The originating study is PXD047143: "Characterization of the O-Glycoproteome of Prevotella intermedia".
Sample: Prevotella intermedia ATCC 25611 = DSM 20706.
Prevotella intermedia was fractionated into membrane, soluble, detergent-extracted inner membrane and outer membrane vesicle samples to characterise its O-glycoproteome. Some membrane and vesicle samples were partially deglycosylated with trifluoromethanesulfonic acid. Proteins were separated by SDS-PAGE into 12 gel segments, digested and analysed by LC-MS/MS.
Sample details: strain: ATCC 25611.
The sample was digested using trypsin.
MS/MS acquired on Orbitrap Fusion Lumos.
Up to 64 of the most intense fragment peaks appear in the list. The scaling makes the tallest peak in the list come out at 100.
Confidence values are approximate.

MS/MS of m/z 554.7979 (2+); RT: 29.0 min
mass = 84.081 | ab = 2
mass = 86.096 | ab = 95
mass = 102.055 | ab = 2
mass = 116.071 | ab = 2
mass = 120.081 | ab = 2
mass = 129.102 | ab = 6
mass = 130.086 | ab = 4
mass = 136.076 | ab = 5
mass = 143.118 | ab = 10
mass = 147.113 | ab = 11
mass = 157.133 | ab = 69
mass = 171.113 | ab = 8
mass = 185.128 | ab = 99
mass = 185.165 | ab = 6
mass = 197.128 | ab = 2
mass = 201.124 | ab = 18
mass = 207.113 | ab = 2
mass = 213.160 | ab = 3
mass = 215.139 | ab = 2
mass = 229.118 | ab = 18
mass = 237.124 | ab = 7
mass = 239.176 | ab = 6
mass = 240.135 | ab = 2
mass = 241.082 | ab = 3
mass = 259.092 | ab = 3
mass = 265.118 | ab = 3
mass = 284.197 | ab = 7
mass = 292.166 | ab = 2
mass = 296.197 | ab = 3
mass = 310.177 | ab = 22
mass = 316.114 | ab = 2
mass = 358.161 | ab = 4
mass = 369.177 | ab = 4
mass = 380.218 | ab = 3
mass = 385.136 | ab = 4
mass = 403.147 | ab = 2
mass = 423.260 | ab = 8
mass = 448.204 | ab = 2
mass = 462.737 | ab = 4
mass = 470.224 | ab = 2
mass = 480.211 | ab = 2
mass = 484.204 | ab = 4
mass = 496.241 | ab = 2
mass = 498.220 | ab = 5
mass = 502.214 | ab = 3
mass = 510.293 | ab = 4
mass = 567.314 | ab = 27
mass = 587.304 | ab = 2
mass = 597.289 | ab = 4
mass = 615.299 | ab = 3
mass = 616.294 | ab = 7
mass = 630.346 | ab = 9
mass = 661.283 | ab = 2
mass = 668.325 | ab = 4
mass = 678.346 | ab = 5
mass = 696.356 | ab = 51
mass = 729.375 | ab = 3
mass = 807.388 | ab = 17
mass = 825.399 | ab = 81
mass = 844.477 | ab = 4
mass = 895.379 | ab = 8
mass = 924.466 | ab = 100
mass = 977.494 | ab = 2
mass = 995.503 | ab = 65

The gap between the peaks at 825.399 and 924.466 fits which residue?
The match is valine (V): gap 99.067, residue mass 99.068.

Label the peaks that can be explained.
147.113 is y1; 310.177 is y2; 423.260 is y3; 510.293 is y4; 567.314 is y5; 696.356 is y6; 825.399 is y7; 924.466 is y8; 462.737 is y8^2+; 995.503 is y9; 185.128 is b2; 284.197 is b3; 129.102 is y1-18; 130.086 is y1-17; 292.166 is y2-18; 678.346 is y6-18; 807.388 is y7-18; 977.494 is y9-18; 668.325 is b7-18; 157.133 is a2; 143.118 is internal AV-28; 171.113 is internal AV; 201.124 is internal SI; 229.118 is internal VE; 241.082 is internal EE-18; 259.092 is internal EE; 316.114 is internal EEG; 358.161 is internal VEE; 403.147 is internal EEGS; 84.081 is Imm-K-17; 86.096 is Imm-L/I; 102.055 is Imm-E; 136.076 is Imm-Y

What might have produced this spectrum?
IAVEEGSIYK (prob. 99%)

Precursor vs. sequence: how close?
With a calculated m/z of 554.7979, the error comes to +0.1 ppm.

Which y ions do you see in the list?
y1, y2, y3, y4, y5, y6, y7, y8 and y9.